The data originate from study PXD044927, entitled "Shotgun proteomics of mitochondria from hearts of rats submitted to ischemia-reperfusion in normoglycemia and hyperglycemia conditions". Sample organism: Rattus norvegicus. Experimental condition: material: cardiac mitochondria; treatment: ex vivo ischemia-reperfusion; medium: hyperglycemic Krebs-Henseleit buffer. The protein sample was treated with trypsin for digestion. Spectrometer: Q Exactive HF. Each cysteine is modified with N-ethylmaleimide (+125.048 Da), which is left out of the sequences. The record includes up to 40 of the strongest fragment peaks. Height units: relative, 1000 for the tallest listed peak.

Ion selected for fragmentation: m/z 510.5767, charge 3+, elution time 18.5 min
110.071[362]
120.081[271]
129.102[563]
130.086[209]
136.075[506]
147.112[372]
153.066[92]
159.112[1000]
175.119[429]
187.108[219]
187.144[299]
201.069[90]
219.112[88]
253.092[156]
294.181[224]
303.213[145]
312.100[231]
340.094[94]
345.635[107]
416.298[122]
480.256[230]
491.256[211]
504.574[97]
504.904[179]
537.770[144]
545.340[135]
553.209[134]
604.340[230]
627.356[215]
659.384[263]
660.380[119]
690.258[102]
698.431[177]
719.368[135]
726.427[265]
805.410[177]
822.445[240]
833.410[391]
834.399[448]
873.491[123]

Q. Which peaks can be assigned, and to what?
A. immonium Y = 136.075, y1 = 175.119, immonium H = 110.071, y5 = 659.384, y6 = 822.445, y7 2+ = 480.256, precursor-NH3 3+ = 504.904, y2 = 303.213, y8 2+ = 537.770, y4 = 545.340, b4-H2O = 553.209, y3 = 416.298, b5-H2O 2+ = 345.635, precursor-H2O 3+ = 504.574, b2-NH3 = 340.094

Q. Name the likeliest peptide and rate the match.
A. QCVDHYNEIKR
Certainty: very strong
Likely co-fragmented peptide: SVNDLTSQR, charge 2, m/z 510.26; its peaks: b2 = 187.108, y4 = 491.256, y5 = 604.340, y6 = 719.368, y7 = 833.410